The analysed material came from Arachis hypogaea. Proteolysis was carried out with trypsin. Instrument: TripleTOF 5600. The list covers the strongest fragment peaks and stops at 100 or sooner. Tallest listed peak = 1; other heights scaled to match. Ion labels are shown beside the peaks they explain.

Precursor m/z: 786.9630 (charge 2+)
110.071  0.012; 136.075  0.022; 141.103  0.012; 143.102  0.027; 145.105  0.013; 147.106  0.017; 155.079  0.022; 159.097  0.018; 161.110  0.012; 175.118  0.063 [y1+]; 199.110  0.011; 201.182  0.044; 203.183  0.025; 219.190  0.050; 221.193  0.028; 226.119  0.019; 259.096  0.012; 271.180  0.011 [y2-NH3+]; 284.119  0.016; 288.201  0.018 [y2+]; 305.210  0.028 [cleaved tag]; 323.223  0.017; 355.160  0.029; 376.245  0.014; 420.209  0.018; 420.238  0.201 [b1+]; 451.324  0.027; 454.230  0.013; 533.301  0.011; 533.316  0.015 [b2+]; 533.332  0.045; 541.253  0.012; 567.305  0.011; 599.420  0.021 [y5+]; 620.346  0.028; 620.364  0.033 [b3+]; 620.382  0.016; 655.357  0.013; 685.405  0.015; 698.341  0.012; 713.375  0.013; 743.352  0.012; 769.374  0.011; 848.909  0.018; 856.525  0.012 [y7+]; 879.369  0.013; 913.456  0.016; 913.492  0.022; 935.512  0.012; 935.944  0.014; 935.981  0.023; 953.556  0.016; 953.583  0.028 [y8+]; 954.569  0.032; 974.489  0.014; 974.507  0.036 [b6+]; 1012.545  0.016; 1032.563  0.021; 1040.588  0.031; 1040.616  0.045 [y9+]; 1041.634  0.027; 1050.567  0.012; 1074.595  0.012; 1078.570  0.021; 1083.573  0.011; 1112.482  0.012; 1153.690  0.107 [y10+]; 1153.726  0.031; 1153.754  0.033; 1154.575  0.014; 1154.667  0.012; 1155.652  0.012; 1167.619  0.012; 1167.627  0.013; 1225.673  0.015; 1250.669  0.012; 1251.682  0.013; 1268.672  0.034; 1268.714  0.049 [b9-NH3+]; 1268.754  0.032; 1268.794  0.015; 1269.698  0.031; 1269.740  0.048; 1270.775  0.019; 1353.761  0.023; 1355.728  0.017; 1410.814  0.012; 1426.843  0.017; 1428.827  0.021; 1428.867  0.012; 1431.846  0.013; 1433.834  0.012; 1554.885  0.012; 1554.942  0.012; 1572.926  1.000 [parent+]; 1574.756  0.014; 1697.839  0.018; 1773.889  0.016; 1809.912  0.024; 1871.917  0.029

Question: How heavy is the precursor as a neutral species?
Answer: The expression (m/z − 1.00728) × 2 evaluates to 1571.911 Da.

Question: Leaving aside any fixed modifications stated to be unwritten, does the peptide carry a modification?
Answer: Yes, list an iTRAQ 8-plex tag on the N-terminus.

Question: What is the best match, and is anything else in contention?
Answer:
#1 [iTRAQ8plex]-DISPQEVLVIR (confidence 99%)